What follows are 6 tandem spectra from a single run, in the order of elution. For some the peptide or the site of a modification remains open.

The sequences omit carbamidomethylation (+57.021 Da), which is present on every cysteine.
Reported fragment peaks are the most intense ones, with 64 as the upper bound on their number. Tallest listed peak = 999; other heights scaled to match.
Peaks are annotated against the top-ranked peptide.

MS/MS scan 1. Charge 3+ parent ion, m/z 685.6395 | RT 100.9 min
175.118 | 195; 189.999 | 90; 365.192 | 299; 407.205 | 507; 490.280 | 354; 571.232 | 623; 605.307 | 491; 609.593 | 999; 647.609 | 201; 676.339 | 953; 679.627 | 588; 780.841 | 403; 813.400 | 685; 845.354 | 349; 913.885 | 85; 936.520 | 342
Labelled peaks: 175.118 is y1 | 490.280 is y4 | 605.307 is y5 | 676.339 is y6 | 813.400 is y7 | 407.205 is y7(2+) | 780.841 is y13(2+) | 845.354 is y14(2+) | 913.885 is y15(2+) | 609.593 is y15(3+) | 647.609 is y16(3+) | 365.192 is b3 | 679.627 is precursor-17(3+)
Best match: INHEMEEETQHADALMR isolated at M+1 - 99%

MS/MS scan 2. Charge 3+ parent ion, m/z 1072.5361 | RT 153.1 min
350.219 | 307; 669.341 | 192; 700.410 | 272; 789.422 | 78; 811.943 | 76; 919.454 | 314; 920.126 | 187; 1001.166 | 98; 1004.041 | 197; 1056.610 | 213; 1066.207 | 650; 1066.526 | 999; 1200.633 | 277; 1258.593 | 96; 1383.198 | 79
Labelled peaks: 700.410 is y7 | 1200.633 is y12 | 1004.041 is y19(2+) | 1066.526 is precursor-17(3+)
Best match: MLVDSHCHLDRLDLTAHQGSLDAALQAAR isolated at M+1 - 60%

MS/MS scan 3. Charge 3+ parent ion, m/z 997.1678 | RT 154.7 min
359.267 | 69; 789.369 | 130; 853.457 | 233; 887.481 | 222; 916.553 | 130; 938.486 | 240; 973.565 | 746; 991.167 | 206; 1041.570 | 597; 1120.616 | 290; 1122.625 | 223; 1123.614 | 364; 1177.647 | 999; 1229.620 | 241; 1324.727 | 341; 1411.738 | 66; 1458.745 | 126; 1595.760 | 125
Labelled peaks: 359.267 is y3 | 916.553 is y9 | 973.565 is y10 | 1120.616 is y11 | 1177.647 is y12 | 1324.727 is y13 | 1411.738 is y14 | 1229.620 is b11 | 789.369 is b14(2+) | 991.167 is precursor-17(3+)
Best match: KTEENAKIDTVM(+15.99)SNSFGFGGTNATLVLK isolated at M+1 - 85%

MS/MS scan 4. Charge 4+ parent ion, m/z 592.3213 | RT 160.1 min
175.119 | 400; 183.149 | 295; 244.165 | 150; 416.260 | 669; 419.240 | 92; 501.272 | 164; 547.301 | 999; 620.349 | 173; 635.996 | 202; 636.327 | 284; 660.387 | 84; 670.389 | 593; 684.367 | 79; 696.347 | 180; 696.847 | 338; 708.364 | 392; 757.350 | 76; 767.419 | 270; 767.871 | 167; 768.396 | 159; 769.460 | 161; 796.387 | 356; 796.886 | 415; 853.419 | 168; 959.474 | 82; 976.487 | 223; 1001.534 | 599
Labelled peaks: 175.119 is y1 | 620.349 is y5 | 767.419 is y6 | 1001.534 is y8 | 501.272 is y8(2+) | 767.871 is y13(2+) | 796.387 is y14(2+) | 708.364 is y19(3+) | 419.240 is PLAH internal | 796.886 is y14(2+) 13C
Best match: LKPLAHIGPGSEYPHFALFNR isolated at M+2 - 90%

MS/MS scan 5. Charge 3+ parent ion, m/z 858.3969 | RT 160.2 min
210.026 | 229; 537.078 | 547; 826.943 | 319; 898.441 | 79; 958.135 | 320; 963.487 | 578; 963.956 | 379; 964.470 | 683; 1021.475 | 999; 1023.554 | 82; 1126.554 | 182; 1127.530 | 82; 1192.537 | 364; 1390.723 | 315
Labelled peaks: 898.441 is y15(2+) | 963.956 is y16(2+) | 1021.475 is y17(2+) | 1192.537 is y20(2+)
Best match: TSDNLDMFNGAPDRYDWKLEGK isolated at M+1 - 60%

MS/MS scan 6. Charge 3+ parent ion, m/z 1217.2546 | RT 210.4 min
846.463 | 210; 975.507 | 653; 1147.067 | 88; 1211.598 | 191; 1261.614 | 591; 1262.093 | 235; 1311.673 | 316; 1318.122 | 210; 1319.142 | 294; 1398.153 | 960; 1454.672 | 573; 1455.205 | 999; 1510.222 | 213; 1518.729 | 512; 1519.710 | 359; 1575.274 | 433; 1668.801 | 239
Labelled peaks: 846.463 is y8 | 975.507 is y19(2+) | 1147.067 is y22(2+) | 1261.614 is y24(2+) | 1398.153 is y26(2+) | 1518.729 is y28(2+) | 1575.274 is y29(2+) | 1510.222 is y28-17(2+)
Best match: GQQGELQLCINDDLDGRYGAGLSDNLGSLSVEVR isolated at M+1 - 55%

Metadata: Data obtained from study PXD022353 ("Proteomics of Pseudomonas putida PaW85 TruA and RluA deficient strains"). The origin of the sample is Pseudomonas putida KT2440. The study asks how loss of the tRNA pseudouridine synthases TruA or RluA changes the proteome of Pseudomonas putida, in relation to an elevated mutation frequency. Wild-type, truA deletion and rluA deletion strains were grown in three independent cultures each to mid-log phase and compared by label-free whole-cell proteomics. The protease used was trypsin. For these measurements the instrument was LTQ Orbitrap XL.